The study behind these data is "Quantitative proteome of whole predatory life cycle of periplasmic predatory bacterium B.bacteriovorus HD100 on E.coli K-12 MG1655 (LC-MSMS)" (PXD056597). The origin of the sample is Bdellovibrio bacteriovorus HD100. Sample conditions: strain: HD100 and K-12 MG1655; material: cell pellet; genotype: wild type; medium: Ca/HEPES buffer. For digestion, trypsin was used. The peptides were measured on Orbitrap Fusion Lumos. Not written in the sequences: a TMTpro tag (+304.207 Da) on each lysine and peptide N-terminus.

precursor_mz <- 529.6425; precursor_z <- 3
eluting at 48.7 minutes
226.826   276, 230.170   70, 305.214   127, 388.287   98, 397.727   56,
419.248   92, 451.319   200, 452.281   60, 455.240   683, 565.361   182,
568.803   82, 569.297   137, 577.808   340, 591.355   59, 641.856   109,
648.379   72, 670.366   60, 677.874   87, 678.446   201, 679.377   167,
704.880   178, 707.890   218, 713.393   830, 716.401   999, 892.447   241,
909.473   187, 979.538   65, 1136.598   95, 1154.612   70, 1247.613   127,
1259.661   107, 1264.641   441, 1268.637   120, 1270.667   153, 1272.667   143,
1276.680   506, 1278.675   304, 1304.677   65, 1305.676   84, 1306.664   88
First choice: FRGEDLNK
Assignment confidence: 99%
Modified residues: only the fixed ones
Formula: C58[13C]14H117N15[15N]4O20
Calculated mass: 1585.9073 Da
Error: -1.0 ppm
Cleavages seen: 6 of 7
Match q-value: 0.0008
Source protein: Branched-chain amino acid transport system ATP-binding protein (livF, Q6MHZ5)
Taxon: Bdellovibrio bacteriovorus
Residues the ladder does not order: G3-E4
Peak annotations:
305.214	whole tag
397.727	b4++
451.319	y1
452.281	b1
455.240	b5++
565.361	y2
568.803	b7++
591.355	b2-NH3
648.379	b3-NH3
678.446	y3
892.447	b5-NH3
909.473	b5
979.538	y6
1136.598	b7